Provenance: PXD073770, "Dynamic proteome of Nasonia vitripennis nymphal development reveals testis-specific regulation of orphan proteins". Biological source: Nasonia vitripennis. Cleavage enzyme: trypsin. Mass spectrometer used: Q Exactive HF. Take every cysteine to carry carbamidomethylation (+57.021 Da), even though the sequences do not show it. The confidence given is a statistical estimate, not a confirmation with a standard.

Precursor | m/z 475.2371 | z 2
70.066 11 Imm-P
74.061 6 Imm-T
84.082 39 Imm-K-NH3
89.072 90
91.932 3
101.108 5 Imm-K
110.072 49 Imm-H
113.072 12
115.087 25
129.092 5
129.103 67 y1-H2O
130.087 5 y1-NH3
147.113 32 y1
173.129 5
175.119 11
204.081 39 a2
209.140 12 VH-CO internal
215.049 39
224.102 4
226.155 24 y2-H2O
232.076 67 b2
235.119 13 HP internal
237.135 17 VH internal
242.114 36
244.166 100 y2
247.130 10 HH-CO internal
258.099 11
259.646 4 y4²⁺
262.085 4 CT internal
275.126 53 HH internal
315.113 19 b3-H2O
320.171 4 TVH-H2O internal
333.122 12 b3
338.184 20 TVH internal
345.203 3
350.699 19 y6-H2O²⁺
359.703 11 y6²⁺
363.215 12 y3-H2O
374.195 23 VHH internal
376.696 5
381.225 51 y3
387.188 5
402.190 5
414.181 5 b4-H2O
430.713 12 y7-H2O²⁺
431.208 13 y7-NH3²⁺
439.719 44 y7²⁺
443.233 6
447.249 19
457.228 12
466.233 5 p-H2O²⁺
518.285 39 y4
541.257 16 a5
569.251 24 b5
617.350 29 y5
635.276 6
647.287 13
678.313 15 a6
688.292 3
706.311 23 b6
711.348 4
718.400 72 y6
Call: ACTVHHPK
Probability correct: 99%
Formula: C40H64N14O11S
Theoretical neutral mass: 948.4600 Da
Matched intensity: 76%
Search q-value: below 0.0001
Precursor neutral mass: 948.460 Da
Order not shown by the fragments: none